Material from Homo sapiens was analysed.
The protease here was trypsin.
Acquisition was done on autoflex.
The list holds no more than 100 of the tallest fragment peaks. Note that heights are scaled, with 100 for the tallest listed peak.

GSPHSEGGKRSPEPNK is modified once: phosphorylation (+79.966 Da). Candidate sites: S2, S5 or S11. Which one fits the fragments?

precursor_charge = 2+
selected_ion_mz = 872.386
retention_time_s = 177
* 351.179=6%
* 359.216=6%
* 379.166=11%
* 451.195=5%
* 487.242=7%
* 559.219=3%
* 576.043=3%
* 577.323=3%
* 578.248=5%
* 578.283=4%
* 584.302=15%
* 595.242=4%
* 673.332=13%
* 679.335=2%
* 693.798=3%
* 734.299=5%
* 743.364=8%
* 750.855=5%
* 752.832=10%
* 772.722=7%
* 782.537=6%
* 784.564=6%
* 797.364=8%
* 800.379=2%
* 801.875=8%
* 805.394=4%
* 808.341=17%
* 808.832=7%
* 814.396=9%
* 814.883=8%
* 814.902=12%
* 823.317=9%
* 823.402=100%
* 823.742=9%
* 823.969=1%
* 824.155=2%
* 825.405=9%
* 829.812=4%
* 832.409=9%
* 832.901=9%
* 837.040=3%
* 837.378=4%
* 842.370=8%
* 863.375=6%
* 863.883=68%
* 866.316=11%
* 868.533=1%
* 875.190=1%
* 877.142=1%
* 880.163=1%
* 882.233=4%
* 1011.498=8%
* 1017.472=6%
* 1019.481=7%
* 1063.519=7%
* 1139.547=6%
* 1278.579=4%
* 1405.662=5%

So it is S11: GSPHSEGGKRS[+79.9663]PEPNK. The observation of b6 at 595.242, b9 at 837.378 and y11 at 1278.579 is consistent with S11 and inconsistent with S5. The ion evidence from b4 at 379.166, b9 at 837.378 and y11 at 1278.579 matches a modified S11 and not a modification on S2.

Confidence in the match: confident, 99%
Marked peaks:
379.166  b4
487.242  y4
584.302  y5
595.242  b6
693.798  b13^2+
800.379  y14^2+
823.402  parent-H3PO4^2+
837.378  b9
863.375  parent-H2O^2+
863.883  parent-NH3^2+
1017.472  y8-H2O
1278.579  y11